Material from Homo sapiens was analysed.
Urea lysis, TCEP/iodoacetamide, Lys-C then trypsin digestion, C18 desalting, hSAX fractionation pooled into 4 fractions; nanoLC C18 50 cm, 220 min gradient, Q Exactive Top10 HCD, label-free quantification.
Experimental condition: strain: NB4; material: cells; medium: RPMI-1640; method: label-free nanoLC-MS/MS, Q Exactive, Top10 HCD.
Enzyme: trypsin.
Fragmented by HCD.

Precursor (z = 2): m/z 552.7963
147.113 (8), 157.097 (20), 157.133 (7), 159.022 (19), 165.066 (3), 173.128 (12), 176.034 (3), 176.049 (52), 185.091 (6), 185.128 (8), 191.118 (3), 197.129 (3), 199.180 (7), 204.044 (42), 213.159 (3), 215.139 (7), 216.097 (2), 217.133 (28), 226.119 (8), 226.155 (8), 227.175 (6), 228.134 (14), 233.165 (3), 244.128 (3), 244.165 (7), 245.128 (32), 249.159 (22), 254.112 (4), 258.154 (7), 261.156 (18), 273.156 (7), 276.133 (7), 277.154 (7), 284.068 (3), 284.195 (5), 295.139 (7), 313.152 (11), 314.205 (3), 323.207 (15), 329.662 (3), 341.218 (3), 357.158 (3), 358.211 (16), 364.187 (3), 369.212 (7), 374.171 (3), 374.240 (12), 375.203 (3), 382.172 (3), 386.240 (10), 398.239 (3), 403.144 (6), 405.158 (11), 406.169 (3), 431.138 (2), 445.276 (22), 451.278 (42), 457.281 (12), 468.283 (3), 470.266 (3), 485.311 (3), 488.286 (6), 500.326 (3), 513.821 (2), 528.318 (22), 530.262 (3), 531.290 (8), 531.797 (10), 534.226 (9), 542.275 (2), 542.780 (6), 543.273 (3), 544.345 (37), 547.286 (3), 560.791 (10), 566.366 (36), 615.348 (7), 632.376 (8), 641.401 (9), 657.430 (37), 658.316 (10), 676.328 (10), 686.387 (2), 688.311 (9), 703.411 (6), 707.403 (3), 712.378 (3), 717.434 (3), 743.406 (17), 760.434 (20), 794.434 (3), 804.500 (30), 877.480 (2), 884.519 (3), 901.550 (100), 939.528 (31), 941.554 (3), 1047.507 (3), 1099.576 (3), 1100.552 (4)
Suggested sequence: (+43.01)-C(+57.02)PFIVALNK
Estimated confidence: confident, 99%
Modifications: carbamylation on the N-terminus and carbamidomethylation on C1
Error: -1.5 ppm
Bond coverage: 8 of 8
Protein match: Eukaryotic translation initiation factor 5B (EIF5B, O60841)
Residues: 749-757
Species: Homo sapiens
Measured neutral mass: 1103.578 Da
Residues the ladder does not order: none
Assigned peaks: {"y1": 147.113, "a1": 176.049, "b1": 204.044, "y2-17": 244.128, "y2": 261.156, "int IVA": 284.195, "int PFI": 358.211, "y3": 374.240, "int VALN": 398.239, "y4": 445.276, "y8^2+": 451.278, "int PFIV": 457.281, "int PFIVA": 528.318, "y5": 544.345, "int PFIVAL": 641.401, "y6": 657.430, "y7": 804.500, "y8-17": 884.519, "y8": 901.550}